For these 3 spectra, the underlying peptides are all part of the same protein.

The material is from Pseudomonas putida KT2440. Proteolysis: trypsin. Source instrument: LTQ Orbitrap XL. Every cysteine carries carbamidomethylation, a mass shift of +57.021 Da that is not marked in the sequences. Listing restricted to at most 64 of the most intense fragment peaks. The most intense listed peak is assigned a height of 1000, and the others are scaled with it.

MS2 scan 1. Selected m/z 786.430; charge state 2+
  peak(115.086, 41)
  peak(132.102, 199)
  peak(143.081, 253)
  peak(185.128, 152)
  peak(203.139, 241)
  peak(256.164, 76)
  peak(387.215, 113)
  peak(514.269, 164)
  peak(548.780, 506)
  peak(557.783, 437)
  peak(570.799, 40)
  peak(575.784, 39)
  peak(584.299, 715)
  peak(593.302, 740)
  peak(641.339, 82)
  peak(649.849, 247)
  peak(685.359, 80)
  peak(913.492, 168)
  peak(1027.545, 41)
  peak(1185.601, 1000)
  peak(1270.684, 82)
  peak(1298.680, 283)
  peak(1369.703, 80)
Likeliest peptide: VMRPSQTLNSAIAAL
Est. probability: 0.99
Alternative assignments: none
Peak assignments:
b(11): 1185.601
b(11)²⁺: 593.302
b(11)-H2O²⁺: 584.299
b(10)-H2O²⁺: 548.780
b(10)²⁺: 557.783
b(12): 1298.680
AA internal: 143.081
b(12)²⁺: 649.849
y(2): 203.139
y(1): 132.102
b(8): 913.492
b(9)²⁺: 514.269
y(2)-H2O: 185.128
b(3): 387.215
a(12): 1270.684
b(12)-NH3²⁺: 641.339
b(13): 1369.703
b(13)²⁺: 685.359
y(3)-H2O: 256.164
AA-CO internal: 115.086
b(9): 1027.545

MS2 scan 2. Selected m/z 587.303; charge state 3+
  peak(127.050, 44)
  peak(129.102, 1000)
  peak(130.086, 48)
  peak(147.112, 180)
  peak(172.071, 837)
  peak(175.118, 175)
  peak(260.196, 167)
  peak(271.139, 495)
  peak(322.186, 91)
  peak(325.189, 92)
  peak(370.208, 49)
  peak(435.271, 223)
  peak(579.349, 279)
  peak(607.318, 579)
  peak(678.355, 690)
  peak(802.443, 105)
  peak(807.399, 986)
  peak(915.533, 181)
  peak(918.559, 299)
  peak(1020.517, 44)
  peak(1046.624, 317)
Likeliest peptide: GNVVLEQNVEAGDIFR
Est. probability: 0.99
Alternative assignments: none
Peak assignments:
y(7): 807.399
b(2): 172.071
y(6): 678.355
y(5): 607.318
b(3): 271.139
y(3): 435.271
y(1): 175.118
y(2): 322.186
b(4): 370.208
y(9): 1020.517
Probable second peptide in the scan: KQDVIFALLK/2 at m/z 587.86, with y(1) 147.112, y(2) 260.196, b(7) 802.443, b(8) 915.533, y(8) 918.559, y(9) 1046.624

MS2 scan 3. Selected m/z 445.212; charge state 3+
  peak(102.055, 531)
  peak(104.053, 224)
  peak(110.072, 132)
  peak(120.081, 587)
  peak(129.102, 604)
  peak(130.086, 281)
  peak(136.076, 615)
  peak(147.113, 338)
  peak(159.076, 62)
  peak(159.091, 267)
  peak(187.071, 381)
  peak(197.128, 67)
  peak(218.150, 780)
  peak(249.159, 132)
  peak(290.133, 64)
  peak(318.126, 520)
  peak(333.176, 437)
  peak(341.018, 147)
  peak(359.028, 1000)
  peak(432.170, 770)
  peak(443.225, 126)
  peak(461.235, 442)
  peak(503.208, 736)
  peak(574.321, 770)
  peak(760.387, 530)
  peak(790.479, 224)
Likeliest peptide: MWNAAGELQDAK
Est. probability: 0.99
Alternative assignments: none
Peak assignments:
y(2): 218.150
b(3): 432.170
y(5): 574.321
b(4): 503.208
y(1)-H2O: 129.102
immonium E: 102.055
y(7): 760.387
b(2): 318.126
y(4): 461.235
y(3): 333.176
GE internal: 187.071
y(1): 147.113
y(1)-NH3: 130.086
immonium W: 159.091
immonium M: 104.053
y(4)-H2O: 443.225
a(2): 290.133
GE-CO internal: 159.076

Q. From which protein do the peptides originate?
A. Isocitrate dehydrogenase [NADP] (idh, Q88FS1).

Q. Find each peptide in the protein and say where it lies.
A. MWNAAGELQDAK (364-375), GNVVLEQNVEAGDIFR (443-458), VMRPSQTLNSAIAAL (727-741).

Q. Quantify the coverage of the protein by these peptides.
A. The peptides cover 43 of the 741 residues, i.e. 6%.